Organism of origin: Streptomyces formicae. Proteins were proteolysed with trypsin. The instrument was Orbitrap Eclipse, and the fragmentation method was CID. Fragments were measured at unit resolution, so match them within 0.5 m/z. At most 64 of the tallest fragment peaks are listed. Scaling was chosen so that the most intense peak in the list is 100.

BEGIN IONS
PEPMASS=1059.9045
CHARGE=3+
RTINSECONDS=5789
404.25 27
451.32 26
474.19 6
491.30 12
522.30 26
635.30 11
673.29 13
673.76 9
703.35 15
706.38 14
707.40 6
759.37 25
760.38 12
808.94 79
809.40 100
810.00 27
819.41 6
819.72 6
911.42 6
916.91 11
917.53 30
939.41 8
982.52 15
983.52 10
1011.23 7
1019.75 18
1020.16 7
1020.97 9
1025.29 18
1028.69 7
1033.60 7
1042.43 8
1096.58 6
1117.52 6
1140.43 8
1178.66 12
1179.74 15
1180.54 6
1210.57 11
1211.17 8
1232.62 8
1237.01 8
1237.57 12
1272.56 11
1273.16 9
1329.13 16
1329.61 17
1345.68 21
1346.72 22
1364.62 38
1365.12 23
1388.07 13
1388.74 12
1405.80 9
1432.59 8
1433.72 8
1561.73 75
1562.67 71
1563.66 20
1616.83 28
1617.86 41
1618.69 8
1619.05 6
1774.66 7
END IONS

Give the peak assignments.
  451.32 y1
  522.30 y2
  635.30 y3
  706.38 y4
  819.41 y5
  982.52 y6
  1178.66 y8
  703.35 y10++
  1616.83 y12
  809.40 y12++
  916.91 y14++
  1210.57 y19++
  1388.07 y23++
  404.25 b1
  491.30 b2
  759.37 b5
  1117.52 b8
  1232.62 b9
  1345.68 b10
  673.29 b10++
  1432.59 b11
  1561.73 b12
  1272.56 b21++
  1329.13 b22++
  1364.62 b23++
  474.19 b2-NH3
  707.40 y4 M+1
  760.38 b5 M+1
  983.52 y6 M+1
  1433.72 b11 M+1
  1562.67 b12 M+1

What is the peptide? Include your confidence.
(tmtpro)-VSPGNPFNDISEPDPEPVYIALAK(tmtpro), probability 0.99

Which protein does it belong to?
2,4-dienoyl-CoA reductase [NADPH] (KY5_1781c, A0A291Q514), residues 227 to 250.

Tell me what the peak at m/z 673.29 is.
The peak at m/z 673.29 belongs to b10++, i.e. the first 10 residues (VSPGNPFNDI), charge 2+.